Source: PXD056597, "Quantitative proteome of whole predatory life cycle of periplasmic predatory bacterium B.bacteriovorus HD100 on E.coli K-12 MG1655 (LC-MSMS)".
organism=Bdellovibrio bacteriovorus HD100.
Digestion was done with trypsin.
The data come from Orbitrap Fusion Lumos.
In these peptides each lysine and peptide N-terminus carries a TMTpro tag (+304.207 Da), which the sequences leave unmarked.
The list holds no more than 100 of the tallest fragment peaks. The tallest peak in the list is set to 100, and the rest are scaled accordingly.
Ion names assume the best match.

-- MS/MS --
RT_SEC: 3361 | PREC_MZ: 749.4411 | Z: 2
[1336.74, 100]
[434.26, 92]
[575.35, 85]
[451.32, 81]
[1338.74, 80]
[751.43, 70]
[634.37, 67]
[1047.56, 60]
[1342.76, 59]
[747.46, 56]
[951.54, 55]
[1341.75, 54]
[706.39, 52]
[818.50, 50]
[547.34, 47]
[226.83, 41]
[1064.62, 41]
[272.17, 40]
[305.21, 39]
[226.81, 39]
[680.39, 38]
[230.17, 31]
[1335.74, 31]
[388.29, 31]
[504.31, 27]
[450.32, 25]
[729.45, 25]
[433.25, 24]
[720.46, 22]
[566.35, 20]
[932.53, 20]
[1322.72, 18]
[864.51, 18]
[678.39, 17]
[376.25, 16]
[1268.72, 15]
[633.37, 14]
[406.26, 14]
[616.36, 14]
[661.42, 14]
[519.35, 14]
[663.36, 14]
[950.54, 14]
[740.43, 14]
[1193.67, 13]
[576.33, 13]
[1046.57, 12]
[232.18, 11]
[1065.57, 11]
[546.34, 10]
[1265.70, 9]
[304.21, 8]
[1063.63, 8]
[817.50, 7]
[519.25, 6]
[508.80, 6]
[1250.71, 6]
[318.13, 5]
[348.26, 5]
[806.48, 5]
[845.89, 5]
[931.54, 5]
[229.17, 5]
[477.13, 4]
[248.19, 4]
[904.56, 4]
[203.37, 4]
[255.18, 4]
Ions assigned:
y1 451.32
y2 566.35
y3 680.39
y4 751.43
y5 864.51
y6 951.54
y7 1064.62
b1 434.26
b2 547.34
b3 634.37
b4 747.46
b5 818.50
b6 932.53
b7 1047.56
y3-NH3 663.36
b3-H2O 616.36
b4-H2O 729.45
a1 406.26
a2 519.35
precursor-H2O 2+ 740.43
tag ion 305.21
Best hit: EISIANDK
P(correct): 0.99
Modified residues: only the fixed ones; Monoisotopic mass: 1496.8696 Da; Error: -1.3 ppm; Explained intensity: 45%; Bond coverage: 7 of 7; Source protein: Putative methyl accepting chemotaxis protein (Bd1873, Q6MLY0); Protein positions: 198-205; Taxon: Bdellovibrio bacteriovorus; Neutral mass: 1496.868 Da